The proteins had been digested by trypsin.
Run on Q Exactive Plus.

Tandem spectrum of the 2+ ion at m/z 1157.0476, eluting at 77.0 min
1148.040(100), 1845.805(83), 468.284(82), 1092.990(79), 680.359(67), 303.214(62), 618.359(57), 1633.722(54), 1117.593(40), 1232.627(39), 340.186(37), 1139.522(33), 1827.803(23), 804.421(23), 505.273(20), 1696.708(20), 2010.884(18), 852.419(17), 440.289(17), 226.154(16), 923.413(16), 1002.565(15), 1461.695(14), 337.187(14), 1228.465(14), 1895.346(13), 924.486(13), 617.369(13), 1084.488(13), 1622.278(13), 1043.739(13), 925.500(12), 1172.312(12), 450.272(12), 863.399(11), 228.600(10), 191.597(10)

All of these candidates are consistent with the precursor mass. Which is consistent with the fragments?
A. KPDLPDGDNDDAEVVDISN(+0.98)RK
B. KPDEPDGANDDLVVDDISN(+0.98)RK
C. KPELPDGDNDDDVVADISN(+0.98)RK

C, peptide KPELPDGDNDDDVVADISN(+0.98)RK.

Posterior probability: 99%
Marked peaks:
303.214 → y2 +RK
505.273 → y4 +SN(+0.98)
618.359 → y5 +I
804.421 → y7 +AD
1002.565 → y9 +VV
1117.593 → y10 +D
1232.627 → y11 +D
1461.695 → y13 +ND
1633.722 → y15 +GD
1845.805 → y17 +PD
923.413 → y17++
1092.990 → y20++ +PEL
226.154 → b2 +KP
468.284 → b4 +EL
680.359 → b6 +PD
852.419 → b8 +GD
2010.884 → b19
1827.803 → y17-H2O
1084.488 → y20-NH3++
337.187 → b3-H2O
450.272 → b4-H2O
440.289 → a4
1148.040 → prec-H2O++
340.186 → internal-PEL